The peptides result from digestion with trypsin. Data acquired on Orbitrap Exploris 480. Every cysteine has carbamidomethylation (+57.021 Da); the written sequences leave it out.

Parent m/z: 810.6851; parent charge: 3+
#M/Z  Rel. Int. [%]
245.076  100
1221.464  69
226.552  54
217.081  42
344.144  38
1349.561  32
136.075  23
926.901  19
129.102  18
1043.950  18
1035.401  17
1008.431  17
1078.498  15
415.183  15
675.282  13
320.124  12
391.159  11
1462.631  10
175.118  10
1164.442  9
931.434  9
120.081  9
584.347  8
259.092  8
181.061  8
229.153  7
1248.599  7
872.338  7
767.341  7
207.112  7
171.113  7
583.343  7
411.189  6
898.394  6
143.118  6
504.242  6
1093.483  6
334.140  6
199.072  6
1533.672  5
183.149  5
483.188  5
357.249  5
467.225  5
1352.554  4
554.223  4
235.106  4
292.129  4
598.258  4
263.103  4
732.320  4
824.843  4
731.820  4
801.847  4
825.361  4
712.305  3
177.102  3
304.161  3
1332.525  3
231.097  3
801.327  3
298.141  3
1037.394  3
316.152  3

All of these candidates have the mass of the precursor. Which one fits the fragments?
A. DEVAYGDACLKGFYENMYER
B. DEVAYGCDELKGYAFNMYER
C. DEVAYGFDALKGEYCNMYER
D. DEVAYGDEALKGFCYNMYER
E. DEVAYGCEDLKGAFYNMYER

The answer is C.

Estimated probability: 99%
Peaks accounted for: {"175.118": "y(1)+", "304.161": "y(2)+", "467.225": "y(3)+", "598.258": "y(4)+", "712.305": "y(5)+", "872.338": "y(6)+", "1035.401": "y(7)+", "1164.442": "y(8)+", "1221.464": "y(9)+", "1349.561": "y(10)+", "675.282": "y(10)++", "1462.631": "y(11)+", "731.820": "y(11)++", "1533.672": "y(12)+", "767.341": "y(12)++", "898.394": "y(14)++", "926.901": "y(15)++", "1008.431": "y(16)++", "1043.950": "y(17)++", "1093.483": "y(18)++", "245.076": "b(2)+", "344.144": "b(3)+", "415.183": "b(4)+", "1332.525": "y(10)-NH3+", "217.081": "a(2)+", "316.152": "a(3)+", "143.118": "VA-CO internal", "171.113": "VA internal", "207.112": "AY-CO internal", "235.106": "AY internal", "263.103": "FD internal", "292.129": "AYG internal", "320.124": "GFD internal", "334.140": "FDA internal", "391.159": "GFDA internal", "483.188": "YGFD internal", "120.081": "imm F", "136.075": "imm Y", "732.320": "y(11)++ 13C"}